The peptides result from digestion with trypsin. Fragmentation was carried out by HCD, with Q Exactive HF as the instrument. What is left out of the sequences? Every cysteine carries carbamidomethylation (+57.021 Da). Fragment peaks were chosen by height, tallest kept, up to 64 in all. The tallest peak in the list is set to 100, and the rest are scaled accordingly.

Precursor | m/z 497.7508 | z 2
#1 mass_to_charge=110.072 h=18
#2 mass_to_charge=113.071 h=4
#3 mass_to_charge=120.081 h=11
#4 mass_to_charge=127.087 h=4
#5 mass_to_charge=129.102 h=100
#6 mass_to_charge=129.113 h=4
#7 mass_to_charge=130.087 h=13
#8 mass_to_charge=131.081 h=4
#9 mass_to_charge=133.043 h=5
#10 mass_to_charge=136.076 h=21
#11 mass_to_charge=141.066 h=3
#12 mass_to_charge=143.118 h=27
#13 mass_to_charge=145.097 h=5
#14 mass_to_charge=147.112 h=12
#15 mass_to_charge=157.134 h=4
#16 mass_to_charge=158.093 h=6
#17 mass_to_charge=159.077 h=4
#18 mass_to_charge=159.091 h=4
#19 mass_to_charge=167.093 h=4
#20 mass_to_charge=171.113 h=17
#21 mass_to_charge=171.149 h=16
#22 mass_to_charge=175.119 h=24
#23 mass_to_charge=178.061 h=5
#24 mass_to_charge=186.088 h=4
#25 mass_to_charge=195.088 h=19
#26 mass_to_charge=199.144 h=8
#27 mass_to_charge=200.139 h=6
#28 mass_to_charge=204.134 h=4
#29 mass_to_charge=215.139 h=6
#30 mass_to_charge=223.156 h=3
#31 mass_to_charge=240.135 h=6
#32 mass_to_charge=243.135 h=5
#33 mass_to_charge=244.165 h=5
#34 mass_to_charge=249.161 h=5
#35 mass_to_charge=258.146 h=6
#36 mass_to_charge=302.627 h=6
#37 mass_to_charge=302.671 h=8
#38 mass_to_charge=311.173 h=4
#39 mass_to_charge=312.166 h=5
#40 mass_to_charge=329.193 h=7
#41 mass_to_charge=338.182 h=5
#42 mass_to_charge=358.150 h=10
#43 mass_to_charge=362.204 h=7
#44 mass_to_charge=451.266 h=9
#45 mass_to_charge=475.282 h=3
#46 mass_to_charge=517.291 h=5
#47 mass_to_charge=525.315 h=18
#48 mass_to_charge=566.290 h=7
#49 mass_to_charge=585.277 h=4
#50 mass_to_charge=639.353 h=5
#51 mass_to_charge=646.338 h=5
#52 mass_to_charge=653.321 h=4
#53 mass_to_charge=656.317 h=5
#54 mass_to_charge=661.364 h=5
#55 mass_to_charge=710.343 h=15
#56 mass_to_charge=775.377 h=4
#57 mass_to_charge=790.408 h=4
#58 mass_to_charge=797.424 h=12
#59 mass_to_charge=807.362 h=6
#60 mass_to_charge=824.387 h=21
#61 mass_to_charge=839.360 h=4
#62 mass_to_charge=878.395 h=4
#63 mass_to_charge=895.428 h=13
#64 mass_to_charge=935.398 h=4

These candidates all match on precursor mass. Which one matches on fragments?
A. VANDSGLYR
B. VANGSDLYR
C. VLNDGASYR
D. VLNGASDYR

The answer is B.

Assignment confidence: confident
Explained peaks: 175.119 y(1); 338.182 y(2); 451.266 y(3); 566.290 y(4); 653.321 y(5); 710.343 y(6); 824.387 y(7); 895.428 y(8); 171.113 b(2); 158.093 y(1)-NH3; 807.362 y(7)-NH3; 878.395 y(8)-NH3; 143.118 a(2); 129.113 Imm-R; 136.076 Imm-Y